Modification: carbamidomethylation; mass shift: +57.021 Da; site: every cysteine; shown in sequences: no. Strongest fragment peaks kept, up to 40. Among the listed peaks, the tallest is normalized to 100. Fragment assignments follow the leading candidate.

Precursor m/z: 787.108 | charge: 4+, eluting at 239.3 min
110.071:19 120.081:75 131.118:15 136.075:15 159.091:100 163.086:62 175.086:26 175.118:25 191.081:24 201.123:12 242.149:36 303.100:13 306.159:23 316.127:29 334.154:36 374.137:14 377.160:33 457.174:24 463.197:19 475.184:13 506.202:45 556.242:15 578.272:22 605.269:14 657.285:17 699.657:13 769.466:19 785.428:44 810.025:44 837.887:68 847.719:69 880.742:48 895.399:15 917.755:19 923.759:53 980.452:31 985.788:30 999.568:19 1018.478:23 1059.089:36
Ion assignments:
* 175.12 = y1
* 1018.48 = y9
* 578.27 = y10 2+
* 837.89 = y15 2+
* 895.40 = y16 2+
* 980.45 = y18 2+
* 699.66 = y19 3+
* 810.03 = y22 3+
* 847.72 = y23 3+
* 880.74 = y24 3+
* 923.76 = y25 3+
* 985.79 = y26 3+
* 191.08 = b1
* 377.16 = b2
* 506.20 = b3
* 605.27 = b4
* 163.09 = a1
* 201.12 = int. IS
* 242.15 = int. LQ
* 316.13 = int. WE
* 110.07 = Imm-H
* 120.08 = Imm-F
* 136.08 = Imm-Y
* 159.09 = Imm-W
Proposed sequence: [+43.0058]-FWEVISDEHGIDPTGTYHGDSDLQLDR
Est. probability: 90%
Chemical formula: C137H197N37O49
Share of listed intensity explained: 72%
Order taken from the database: S6-E8, G10-I11, P13-Y17, G19-D26

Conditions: Taxon: Homo sapiens. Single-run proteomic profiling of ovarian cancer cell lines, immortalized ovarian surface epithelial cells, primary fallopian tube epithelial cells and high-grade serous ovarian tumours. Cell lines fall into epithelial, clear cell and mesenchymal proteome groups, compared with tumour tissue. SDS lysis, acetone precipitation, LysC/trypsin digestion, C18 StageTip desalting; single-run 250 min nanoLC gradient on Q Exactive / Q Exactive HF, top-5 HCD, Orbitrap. The sample: material: cell line; strain: 59M. Enzyme: trypsin. Fragmentation by HCD.